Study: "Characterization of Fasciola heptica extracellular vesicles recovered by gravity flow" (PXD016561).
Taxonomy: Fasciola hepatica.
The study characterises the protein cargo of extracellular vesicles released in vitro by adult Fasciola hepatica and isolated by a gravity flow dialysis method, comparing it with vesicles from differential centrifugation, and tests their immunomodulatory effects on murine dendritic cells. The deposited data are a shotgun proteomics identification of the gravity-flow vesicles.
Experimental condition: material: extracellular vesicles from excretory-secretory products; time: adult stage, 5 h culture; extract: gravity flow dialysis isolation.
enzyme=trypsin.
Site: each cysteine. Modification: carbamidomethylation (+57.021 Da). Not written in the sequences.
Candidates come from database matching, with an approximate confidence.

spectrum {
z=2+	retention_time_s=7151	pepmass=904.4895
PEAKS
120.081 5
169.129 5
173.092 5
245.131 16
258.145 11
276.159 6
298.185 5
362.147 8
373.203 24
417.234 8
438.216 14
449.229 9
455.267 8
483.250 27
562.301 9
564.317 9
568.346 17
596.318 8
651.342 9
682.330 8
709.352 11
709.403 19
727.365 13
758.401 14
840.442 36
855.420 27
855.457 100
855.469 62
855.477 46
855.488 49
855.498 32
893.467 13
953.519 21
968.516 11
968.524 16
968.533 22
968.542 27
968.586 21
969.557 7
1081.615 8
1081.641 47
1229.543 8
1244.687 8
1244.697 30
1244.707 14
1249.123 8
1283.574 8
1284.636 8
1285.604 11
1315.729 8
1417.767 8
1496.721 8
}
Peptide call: LMFTAYLLPGSQLPEK
Certainty: secure
Modifications: none; Precursor error: +3.0 ppm; Explained intensity: 31%; Bonds covered: 9 of 15; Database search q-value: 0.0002; From protein: T-cell immunomodulatory protein (D915_001347, A0A4E0RM90); Protein's organism: Fasciola hepatica
Annotated peaks: 120.081 [Imm-F] | 245.131 [b2] | 258.145 [y2-H2O] | 276.159 [y2] | 373.203 [y3] | 758.401 [y7] | 840.442 [b7] | 855.457 [y8] | 953.519 [b8] | 968.542 [y9] | 1081.615 [y10] | 1244.687 [y11] | 1315.729 [y12] | 1417.767 [b13-H2O]